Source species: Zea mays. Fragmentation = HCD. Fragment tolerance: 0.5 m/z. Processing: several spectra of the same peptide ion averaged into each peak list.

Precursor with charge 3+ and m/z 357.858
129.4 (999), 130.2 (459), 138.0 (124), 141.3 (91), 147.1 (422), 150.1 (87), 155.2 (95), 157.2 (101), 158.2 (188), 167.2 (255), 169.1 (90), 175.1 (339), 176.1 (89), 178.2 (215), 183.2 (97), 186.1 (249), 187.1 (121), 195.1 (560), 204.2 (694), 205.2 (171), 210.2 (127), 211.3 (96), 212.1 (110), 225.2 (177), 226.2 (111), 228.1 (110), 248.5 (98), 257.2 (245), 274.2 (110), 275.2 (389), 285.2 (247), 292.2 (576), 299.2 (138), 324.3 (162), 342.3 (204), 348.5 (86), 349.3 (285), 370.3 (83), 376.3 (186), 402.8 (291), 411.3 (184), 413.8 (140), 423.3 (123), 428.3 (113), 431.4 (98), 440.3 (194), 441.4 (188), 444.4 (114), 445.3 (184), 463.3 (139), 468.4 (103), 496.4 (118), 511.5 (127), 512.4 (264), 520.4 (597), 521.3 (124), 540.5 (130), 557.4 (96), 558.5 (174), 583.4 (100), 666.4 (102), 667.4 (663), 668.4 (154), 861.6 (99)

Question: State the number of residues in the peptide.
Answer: Length: 11 residues.

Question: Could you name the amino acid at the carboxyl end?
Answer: Residue: lysine (K).

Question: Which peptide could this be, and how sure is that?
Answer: LPGHFGSTAGK (0.99)

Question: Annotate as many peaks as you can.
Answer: 130.2 [y1-NH3]; 147.1 [y1]; 183.2 [a2]; 186.1 [y2-H2O]; 204.2 [y2]; 257.2 [y3-H2O]; 275.2 [y3]; 376.3 [y4]; 402.8 [y8^2+]; 431.4 [y9^2+]; 463.3 [y5 or b10^2+]; 520.4 [y6]; 521.3 [y6 iso1]; 667.4 [y7]; 668.4 [y7 iso1]

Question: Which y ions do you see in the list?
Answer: y1, y2, y3, y4, y6, y7, y8 and y9.

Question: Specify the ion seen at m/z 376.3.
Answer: At m/z 376.3: y4, corresponding to the last 4 residues (TAGK), charge 1+.